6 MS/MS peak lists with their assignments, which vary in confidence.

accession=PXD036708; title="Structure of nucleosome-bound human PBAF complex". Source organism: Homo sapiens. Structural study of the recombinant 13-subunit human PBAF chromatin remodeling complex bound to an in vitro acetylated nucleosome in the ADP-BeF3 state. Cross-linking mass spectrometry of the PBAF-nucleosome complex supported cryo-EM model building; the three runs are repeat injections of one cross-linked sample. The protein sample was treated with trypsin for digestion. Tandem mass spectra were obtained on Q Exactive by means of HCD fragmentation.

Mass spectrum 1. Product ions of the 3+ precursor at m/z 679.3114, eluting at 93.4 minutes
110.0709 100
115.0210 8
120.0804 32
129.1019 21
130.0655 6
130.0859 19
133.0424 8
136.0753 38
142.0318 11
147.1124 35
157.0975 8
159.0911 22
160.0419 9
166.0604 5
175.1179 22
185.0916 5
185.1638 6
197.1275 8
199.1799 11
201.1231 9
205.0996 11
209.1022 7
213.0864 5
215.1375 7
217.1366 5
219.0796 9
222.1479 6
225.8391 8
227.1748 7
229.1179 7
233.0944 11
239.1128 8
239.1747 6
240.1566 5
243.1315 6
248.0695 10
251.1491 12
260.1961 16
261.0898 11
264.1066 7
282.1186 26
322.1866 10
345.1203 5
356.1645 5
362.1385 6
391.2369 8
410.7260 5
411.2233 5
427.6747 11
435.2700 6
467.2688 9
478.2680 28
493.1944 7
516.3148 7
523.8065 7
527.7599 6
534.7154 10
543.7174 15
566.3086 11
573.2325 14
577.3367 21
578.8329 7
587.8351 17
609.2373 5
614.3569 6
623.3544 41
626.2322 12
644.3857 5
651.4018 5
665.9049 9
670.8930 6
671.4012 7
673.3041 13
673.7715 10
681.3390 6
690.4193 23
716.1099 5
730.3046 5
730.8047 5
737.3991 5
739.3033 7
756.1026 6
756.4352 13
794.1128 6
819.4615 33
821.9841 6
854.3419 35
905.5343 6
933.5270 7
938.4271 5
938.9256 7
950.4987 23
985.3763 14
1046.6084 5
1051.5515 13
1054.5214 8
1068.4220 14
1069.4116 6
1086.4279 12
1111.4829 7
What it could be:
1) SGHPSC[Carbamidomethyl]LDMTMELVSMIK (0.99)
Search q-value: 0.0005
Protein match: PHD finger protein 10 (PHF10, Q8WUB8)
Observed mass: 2034.912 Da
Peaks accounted for:
immonium H 110.0709
y1-H2O 129.1019
y1-NH3 130.0859
immonium C(cam) 133.0424
y1 147.1124
int. PS-CO 157.0975
int. PS 185.0916
int. LD-CO 201.1231
int. MT-CO 205.0996
int. EL-CO 215.1375
int. SM 219.0796
int. LD 229.1179
int. MT 233.0944
int. EL 243.1315
int. SC[Carbamidomethyl] 248.0695
y2 260.1961
int. ME 261.0898
b3-H2O 264.1066
b3 282.1186
int. PSC[Carbamidomethyl] 345.1203
int. TME 362.1385
y3 391.2369
b8 2+ 427.6747
y4 478.2680
b9 2+ 493.1944
b10-H2O 2+ 534.7154
b10 2+ 543.7174
int. PSC[Carbamidomethyl]LD 573.2325
y5 577.3367
b11 2+ 609.2373
b6 626.2322
precursor-H2O 3+ 673.3041
y6 690.4193
b13 2+ 730.3046
b13 2+ isotope 730.8047
y7 819.4615
b8 854.3419
y8 950.4987
b9 985.3763
y9 1051.5515
b10-H2O 1068.4220
b10 1086.4279

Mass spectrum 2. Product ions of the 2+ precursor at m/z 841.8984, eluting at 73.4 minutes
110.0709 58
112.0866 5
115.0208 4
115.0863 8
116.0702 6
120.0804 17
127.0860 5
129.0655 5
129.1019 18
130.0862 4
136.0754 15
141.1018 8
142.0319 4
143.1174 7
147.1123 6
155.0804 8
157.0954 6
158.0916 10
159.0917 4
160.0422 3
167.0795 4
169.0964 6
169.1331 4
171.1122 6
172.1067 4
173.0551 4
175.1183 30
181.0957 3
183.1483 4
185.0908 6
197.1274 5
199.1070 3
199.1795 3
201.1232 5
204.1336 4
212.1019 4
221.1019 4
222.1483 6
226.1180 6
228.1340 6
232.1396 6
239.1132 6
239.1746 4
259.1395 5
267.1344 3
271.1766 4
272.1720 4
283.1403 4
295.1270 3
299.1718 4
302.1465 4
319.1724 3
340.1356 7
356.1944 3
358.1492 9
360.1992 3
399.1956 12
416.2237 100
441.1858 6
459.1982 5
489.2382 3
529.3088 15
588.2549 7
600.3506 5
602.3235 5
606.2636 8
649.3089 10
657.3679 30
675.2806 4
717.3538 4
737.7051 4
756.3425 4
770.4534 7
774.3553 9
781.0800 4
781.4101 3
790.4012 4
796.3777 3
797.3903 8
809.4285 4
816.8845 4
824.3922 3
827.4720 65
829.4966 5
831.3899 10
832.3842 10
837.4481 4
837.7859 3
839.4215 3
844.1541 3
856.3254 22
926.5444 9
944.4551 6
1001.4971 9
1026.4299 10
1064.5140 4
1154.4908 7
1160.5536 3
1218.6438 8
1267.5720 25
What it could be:
1) GYHTFC[Trioxidation]VGLGAIPSGR (0.90)
Protein match: PHD finger protein 10 (PHF10, Q8WUB8)
Observed mass: 1681.782 Da
Peaks accounted for:
immonium H 110.0709
immonium R-NH3 112.0866
immonium F 120.0804
int. GA 129.0655
int. VG-CO 129.1019
immonium Y 136.0754
int. GL-CO 143.1174
int. VG 157.0954
y1-NH3 158.0916
int. PS-H2O 167.0795
int. GL 171.1122
y1 175.1183
int. PS 185.0908
int. HT-H2O 221.1019
int. GLG 228.1340
y2 232.1396
int. HT 239.1132
int. GLGA 299.1718
y3-NH3 302.1465
y3 319.1724
b3-H2O 340.1356
b3 358.1492
y4-NH3 399.1956
y4 416.2237
b4-H2O 441.1858
b4 459.1982
y5 529.3088
b5-H2O 588.2549
y6 600.3506
b5 606.2636
y7 657.3679
y8 770.4534
y9 827.4720
b7 856.3254
y10 926.5444
b9 1026.4299
b11 1154.4908
b12 1267.5720

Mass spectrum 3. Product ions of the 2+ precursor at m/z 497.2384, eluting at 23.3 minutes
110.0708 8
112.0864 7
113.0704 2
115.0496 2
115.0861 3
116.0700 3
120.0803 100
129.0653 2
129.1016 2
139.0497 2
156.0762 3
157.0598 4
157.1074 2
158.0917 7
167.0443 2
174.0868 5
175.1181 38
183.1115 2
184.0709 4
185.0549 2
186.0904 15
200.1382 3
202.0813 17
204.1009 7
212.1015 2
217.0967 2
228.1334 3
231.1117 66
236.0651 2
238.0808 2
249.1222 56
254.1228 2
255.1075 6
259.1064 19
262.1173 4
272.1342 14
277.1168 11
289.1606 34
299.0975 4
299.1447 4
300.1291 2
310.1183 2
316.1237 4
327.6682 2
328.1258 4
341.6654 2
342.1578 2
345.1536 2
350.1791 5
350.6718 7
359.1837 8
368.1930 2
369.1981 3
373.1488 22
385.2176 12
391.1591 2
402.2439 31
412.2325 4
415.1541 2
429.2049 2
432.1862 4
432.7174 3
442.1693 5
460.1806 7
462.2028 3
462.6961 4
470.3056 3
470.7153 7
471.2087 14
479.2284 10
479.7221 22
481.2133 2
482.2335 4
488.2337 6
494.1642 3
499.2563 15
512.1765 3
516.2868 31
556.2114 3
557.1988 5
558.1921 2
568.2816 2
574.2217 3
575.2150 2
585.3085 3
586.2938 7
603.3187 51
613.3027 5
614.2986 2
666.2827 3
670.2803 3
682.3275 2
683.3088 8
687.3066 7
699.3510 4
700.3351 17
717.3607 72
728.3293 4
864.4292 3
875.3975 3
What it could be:
1) EFNSNLNR (0.99)
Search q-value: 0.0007
Protein match: PHD finger protein 10 (PHF10, Q8WUB8)
Observed mass: 992.462 Da
Peaks accounted for:
immonium R-NH3 112.0864
immonium F 120.0803
y1-H2O 157.1074
y1-NH3 158.0917
int. NS-CO 174.0868
y1 175.1181
int. NS-H2O 184.0709
int. NL-CO 200.1382
int. NS 202.0813
int. NL 228.1334
a2 249.1222
b2-H2O 259.1064
int. FN 262.1173
y2-NH3 272.1342
b2 277.1168
y2 289.1606
int. NSN 316.1237
y6-H2O 2+ 350.1791
y6-NH3 2+ 350.6718
y6 2+ 359.1837
b3-H2O 373.1488
y3-NH3 385.2176
b3 391.1591
y3 402.2439
int. NSNL 429.2049
y7 2+ 432.7174
b4-H2O 460.1806
precursor-H2O 2+ 488.2337
y4-NH3 499.2563
y4 516.2868
b5-H2O 574.2217
y5-H2O 585.3085
y5-NH3 586.2938
y5 603.3187
b6-H2O 687.3066
y6-H2O 699.3510
y6-NH3 700.3351
y6 717.3607
y7 864.4292

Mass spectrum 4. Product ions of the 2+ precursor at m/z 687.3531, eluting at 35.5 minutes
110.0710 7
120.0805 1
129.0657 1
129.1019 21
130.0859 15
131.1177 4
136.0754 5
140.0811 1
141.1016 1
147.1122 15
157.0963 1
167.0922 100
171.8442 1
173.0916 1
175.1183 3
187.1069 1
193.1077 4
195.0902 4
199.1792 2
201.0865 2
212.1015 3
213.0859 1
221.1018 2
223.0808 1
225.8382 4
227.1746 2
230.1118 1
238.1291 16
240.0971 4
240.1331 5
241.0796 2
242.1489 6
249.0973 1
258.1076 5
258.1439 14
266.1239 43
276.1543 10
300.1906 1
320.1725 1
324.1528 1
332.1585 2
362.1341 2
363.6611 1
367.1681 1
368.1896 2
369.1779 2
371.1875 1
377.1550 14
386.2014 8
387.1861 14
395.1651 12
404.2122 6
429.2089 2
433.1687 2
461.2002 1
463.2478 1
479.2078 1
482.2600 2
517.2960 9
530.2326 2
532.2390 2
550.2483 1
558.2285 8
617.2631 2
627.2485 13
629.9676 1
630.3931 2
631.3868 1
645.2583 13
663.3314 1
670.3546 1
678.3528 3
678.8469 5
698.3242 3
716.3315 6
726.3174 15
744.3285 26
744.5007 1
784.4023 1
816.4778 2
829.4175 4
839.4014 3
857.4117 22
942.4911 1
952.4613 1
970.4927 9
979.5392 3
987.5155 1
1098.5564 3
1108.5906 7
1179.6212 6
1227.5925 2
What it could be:
1) [Carbamidomethyl]-HAEYSVILQEK (0.50)
2) H[Carbamidomethyl]AEYSVILQEK (0.40)
The site of the modification is ambiguous.
Protein match: PHD finger protein 10 (PHF10, Q8WUB8)
Observed mass: 1372.692 Da
Peaks accounted for (first sequence):
immonium H 110.0710
y1-H2O 129.1019
y1-NH3 130.0859
immonium Y 136.0754
y1 147.1122
a1 167.0922
int. AE-CO 173.0916
int. SV 187.1069
b1 195.0902
int. IL-CO 199.1792
int. AE 201.0865
int. IL 227.1746
int. QE-CO 230.1118
a2 238.1291
int. QE-H2O 240.0971
int. LQ 242.1489
int. QE 258.1076
y2-H2O 258.1439
b2 266.1239
y2 276.1543
int. SVI 300.1906
b6-H2O 2+ 363.6611
a3 367.1681
b3-H2O 377.1550
y3-H2O 386.2014
y3-NH3 387.1861
b3 395.1651
y3 404.2122
b7 2+ 429.2089
y4 517.2960
a4 530.2326
b4 558.2285
a5 617.2631
b5-H2O 627.2485
b5 645.2583
precursor-H2O 2+ 678.3528
precursor-NH3 2+ 678.8469
a6 716.3315
b6-H2O 726.3174
b6 744.3285
y7 816.4778
a7 829.4175
b7-H2O 839.4014
b7 857.4117
b8 970.4927
y8 979.5392
b9 1098.5564
y9 1108.5906
y10 1179.6212
b10 1227.5925

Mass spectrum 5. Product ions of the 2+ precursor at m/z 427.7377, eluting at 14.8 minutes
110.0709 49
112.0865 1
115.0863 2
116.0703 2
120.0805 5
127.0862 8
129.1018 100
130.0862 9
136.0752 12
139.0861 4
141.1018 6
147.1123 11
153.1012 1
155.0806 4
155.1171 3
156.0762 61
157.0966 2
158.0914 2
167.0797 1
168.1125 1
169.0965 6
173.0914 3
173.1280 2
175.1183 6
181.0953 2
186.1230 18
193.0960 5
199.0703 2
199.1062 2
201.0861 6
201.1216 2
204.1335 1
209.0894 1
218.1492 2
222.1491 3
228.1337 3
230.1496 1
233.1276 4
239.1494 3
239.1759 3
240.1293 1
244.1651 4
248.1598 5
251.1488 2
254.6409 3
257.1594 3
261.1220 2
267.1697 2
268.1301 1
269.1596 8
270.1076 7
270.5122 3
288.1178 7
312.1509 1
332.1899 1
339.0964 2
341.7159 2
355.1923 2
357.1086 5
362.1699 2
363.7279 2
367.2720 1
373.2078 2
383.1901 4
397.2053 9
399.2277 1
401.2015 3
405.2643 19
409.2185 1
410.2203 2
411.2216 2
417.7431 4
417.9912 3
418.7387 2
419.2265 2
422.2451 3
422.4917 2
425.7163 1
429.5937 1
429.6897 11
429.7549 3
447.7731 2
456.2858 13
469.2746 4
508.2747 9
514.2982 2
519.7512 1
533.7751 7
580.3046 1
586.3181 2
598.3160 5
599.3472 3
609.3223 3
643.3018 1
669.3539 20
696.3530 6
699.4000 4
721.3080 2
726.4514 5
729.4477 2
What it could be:
1) GKAESLIH (0.99)
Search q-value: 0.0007
Protein match: PHD finger protein 10 (PHF10, Q8WUB8)
Observed mass: 853.461 Da
Peaks accounted for:
immonium H 110.0709
y1 156.0762
b2-H2O 168.1125
b2-NH3 169.0965
b2 186.1230
b3-H2O 239.1494
y2-H2O 251.1488
b3 257.1594
y2 269.1596
int. AES-H2O 270.1076
int. AES 288.1178
y7 2+ 399.2277
int. AESL 401.2015
precursor-NH3 2+ 419.2265
y4 469.2746
y5-H2O 580.3046
b6 586.3181
y5 598.3160
y6 669.3539
b7 699.4000

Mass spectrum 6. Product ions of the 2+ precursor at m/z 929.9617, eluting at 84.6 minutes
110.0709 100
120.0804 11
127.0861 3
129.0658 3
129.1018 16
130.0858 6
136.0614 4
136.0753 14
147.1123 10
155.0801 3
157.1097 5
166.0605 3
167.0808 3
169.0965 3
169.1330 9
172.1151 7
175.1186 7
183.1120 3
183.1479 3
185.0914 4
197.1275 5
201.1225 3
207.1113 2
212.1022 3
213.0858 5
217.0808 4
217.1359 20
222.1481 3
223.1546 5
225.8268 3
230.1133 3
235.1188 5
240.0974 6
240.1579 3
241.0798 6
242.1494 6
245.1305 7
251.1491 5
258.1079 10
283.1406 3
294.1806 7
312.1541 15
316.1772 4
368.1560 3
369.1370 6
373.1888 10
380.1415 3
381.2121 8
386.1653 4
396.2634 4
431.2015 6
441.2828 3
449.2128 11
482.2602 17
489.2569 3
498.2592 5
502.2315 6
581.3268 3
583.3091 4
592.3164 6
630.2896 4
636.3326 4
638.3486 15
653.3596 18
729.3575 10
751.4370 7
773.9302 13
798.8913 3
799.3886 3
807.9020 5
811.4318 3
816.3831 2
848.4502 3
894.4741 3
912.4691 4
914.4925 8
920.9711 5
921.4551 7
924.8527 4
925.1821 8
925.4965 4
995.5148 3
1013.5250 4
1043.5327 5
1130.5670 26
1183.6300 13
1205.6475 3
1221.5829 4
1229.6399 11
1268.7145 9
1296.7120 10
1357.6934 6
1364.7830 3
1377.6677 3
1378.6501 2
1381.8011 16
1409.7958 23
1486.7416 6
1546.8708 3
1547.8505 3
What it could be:
1) MLQEQVSEYLGVTSFK (0.99)
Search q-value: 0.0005
Protein match: PHD finger protein 10 (PHF10, Q8WUB8)
Observed mass: 1857.909 Da
Peaks accounted for:
immonium F 120.0804
y1-H2O 129.1018
y1-NH3 130.0858
immonium Y 136.0753
y1 147.1123
a2 217.1359
b2 245.1305
y2 294.1806
int. QEQ-H2O 368.1560
b3 373.1888
int. SEY 380.1415
y3 381.2121
int. QEQ 386.1653
y4 482.2602
b4 502.2315
y5 581.3268
b5 630.2896
y6 638.3486
b6 729.3575
y7 751.4370
y14-H2O 2+ 798.8913
y14-NH3 2+ 799.3886
y14 2+ 807.9020
b7 816.3831
y8 914.4925
precursor-NH3 2+ 921.4551
y9 1043.5327
y10 1130.5670
b10 1221.5829
y11 1229.6399
y12 1357.6934
b12 1377.6677
y13 1486.7416